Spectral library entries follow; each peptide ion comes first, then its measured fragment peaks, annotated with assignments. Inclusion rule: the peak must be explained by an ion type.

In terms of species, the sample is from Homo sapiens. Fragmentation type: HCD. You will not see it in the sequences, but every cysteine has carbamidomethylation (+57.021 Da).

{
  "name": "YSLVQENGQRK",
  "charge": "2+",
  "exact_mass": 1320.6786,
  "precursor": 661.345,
  "mz_values": [859.438, 346.176, 731.377, 958.507, 842.413, 602.338, 536.299, 251.102, 479.756, 579.813, 136.076, 1071.590, 364.187, 223.107, 435.260, 652.833, 841.427, 463.252, 585.305, 488.293, 421.709, 430.226, 1158.623, 300.191, 233.092, 185.164, 201.123, 421.217, 303.214, 652.339, 173.128, 591.313, 527.782, 258.110, 213.160, 147.112, 228.135, 129.102],
  "intensity_values": [100, 56, 49, 42, 27, 24, 23, 22, 21, 21, 18, 18, 17, 12, 12, 11, 10, 10, 9, 8, 8, 7, 5, 5, 4, 4, 4, 4, 4, 3, 3, 3, 3, 2, 2, 2, 2, 2],
  "ion": ["y7", "b3-H2O", "y6", "y8", "y7-NH3", "y5", "y9^2", "b2", "y8^2", "y10^2", "immonium Y", "y9", "b3", "a2", "a4", "prec-NH3^2", "y7-H2O", "b4", "y5-NH3", "y4", "y7-NH3^2", "y7^2", "y10", "int(SLV)", "b2-H2O", "int(LV-CO)", "int(SL)", "y7-H2O^2", "y2", "prec-H2O^2", "int(SL-CO)", "b5", "y9-NH3^2", "int(QE)", "int(LV)", "y1", "int(VQ)", "y1-H2O"]
}
Match confidence: 0.99

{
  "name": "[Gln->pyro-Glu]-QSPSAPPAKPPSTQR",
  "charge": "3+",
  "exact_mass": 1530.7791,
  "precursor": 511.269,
  "mz_values": [685.364, 539.805, 365.146, 394.246, 343.186, 167.082, 491.278, 588.311, 297.193, 981.550, 157.097, 266.150, 238.119, 169.098, 185.093, 200.140, 884.496, 383.156, 141.102, 436.184, 407.233, 278.114, 813.459, 195.113, 175.119, 618.841, 294.659, 668.340, 256.130, 296.125, 355.161, 171.077, 575.325, 521.273, 445.246, 199.072, 530.799, 167.118, 268.129, 337.187, 353.181, 442.752, 404.224, 964.528, 454.193],
  "intensity_values": [100, 98, 44, 37, 36, 30, 30, 28, 19, 18, 15, 14, 12, 11, 11, 11, 10, 9, 8, 8, 8, 7, 7, 7, 6, 5, 5, 4, 4, 4, 4, 4, 3, 3, 3, 3, 3, 2, 2, 1, 1, 1, 1, 1, 1],
  "ion": ["y6", "y10^2", "b4-H2O", "int(PPAK)", "y6^2", "int(SP-H2O)", "y9^2", "y5", "int(PAK)", "y9", "int(SP-CO)", "int(APP)", "int(PSA-H2O)", "int(AP)", "int(SP)", "int(AK)", "y8", "b4", "int(AP-CO)", "b5-H2O", "y7^2", "b3-H2O", "y7", "int(PP)", "y1", "y12^2", "y5^2", "y6-NH3", "int(PSA)", "b3", "a4", "a2", "y11^2", "b11^2", "y13^3", "b2", "y10-H2O^2", "int(PP-CO)", "a3", "int(APPA)", "int(PSAP)", "y8^2", "y3", "y9-NH3", "b5"]
}
Match confidence: 0.99

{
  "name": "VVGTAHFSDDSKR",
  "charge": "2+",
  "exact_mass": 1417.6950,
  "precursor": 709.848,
  "mz_values": [991.446, 175.117, 854.391, 707.327, 496.228, 505.269, 390.242, 1220.536, 610.774, 171.148, 660.313, 339.200, 1062.496, 110.071, 701.341, 582.272],
  "intensity_values": [100, 97, 93, 93, 82, 72, 65, 53, 45, 35, 30, 25, 22, 21, 21, 20],
  "ion": ["y8", "y1", "y7", "y6", "y8^2", "y4", "y3", "y11", "y11^2", "a2", "y12^2", "b4-H2O", "y9", "immonium H", "prec-NH3^2", "y10^2"]
}
Match confidence: 0.99

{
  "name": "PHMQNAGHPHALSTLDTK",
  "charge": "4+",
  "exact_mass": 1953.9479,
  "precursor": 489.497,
  "mz_values": [235.120, 248.162, 129.103, 664.357, 110.072, 207.125, 230.152, 147.114, 873.384, 577.323, 554.253, 130.087, 1082.582, 363.189, 589.771, 195.089, 476.274, 306.159, 608.261, 646.340, 777.443, 419.244, 185.130, 856.361, 269.108, 848.478, 494.221, 366.162, 736.325, 845.387, 229.120, 397.167, 330.168, 581.258, 201.125, 167.094, 591.244, 417.202, 157.134, 345.180, 217.085],
  "intensity_values": [100, 72, 42, 31, 29, 21, 20, 17, 15, 11, 11, 10, 10, 10, 9, 8, 7, 7, 7, 6, 6, 6, 6, 5, 5, 5, 5, 4, 4, 4, 4, 4, 4, 4, 4, 4, 4, 4, 4, 4, 3],
  "ion": ["b2", "y2", "y1-H2O", "y6", "immonium H", "a2", "y2-H2O", "y1", "b8", "y5", "b10^2", "y1-NH3", "y10", "y3", "b11^2", "int(GH)", "y4", "int(PHA)", "b5", "y6-H2O", "y7", "int(PHAL)", "int(AL)", "b8-NH3", "int(HM)", "y8", "b4", "b3", "b7", "a8", "int(LD)", "int(HMQ)", "int(TLD)", "b11-NH3^2", "int(LS)", "int(GH-CO)", "b5-NH3", "int(STLD)", "int(AL-CO)", "y3-H2O", "int(DT)"]
}
Match confidence: 0.99

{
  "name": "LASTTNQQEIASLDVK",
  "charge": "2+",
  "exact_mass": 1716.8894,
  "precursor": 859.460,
  "mz_values": [632.367, 1002.552, 561.330, 246.183, 745.454, 874.499, 1244.658, 361.211, 1345.699, 185.129, 147.114, 157.135, 1130.619, 1533.801, 1113.588, 474.297, 985.520, 129.103, 272.164, 130.087, 355.202, 973.470, 699.344, 664.848, 956.448, 588.310, 456.246, 673.356, 758.384, 556.812, 387.188],
  "intensity_values": [100, 67, 67, 53, 53, 53, 40, 33, 33, 31, 29, 24, 24, 22, 20, 19, 18, 15, 10, 10, 9, 8, 8, 8, 7, 6, 6, 6, 5, 5, 5],
  "ion": ["y6", "y9", "y5", "y2", "y7", "y8", "y11", "y3", "y12", "b2", "y1", "a2", "y10", "y14", "y10-NH3", "y4", "y9-NH3", "y1-H2O", "b3", "y1-NH3", "b4-H2O", "b9", "b7-NH3", "y12-NH3^2", "b9-NH3", "b6", "b5-H2O", "y12^2", "y14-H2O^2", "y10-H2O^2", "int(ASLD)"]
}
Match confidence: 0.99